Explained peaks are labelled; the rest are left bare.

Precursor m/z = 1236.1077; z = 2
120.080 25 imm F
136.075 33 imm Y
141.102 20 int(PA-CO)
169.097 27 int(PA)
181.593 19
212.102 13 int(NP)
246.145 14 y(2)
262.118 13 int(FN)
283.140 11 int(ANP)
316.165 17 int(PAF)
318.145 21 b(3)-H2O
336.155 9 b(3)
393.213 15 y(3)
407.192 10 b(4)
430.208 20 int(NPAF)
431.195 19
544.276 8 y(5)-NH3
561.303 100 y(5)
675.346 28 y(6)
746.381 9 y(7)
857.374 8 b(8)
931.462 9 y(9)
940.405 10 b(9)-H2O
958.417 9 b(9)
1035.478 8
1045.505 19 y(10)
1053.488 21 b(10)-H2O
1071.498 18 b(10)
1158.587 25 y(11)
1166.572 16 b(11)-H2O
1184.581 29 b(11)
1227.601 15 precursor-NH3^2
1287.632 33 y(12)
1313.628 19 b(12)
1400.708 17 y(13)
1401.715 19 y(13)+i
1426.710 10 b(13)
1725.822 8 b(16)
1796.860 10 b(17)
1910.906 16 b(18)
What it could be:
* ATYATSDFTLLELNNAANPAFNL - secure, 99%
Theoretical neutral mass: 2470.2016 Da
Precursor error: -0.3 ppm
Share of listed intensity explained: 94%
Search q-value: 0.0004
Species: Achromobacter lyticus
Neutral mass: 2470.201 Da

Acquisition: Organism(s): Homo sapiens. Sample details: material: sural nerve tissue, fresh frozen; extract: RIPA buffer then 8 M urea, Bullet Blender; dose: 10000 µg tissue. Protease used: trypsin. The fragmentation method was HCD, and the measurements were made on Orbitrap Eclipse.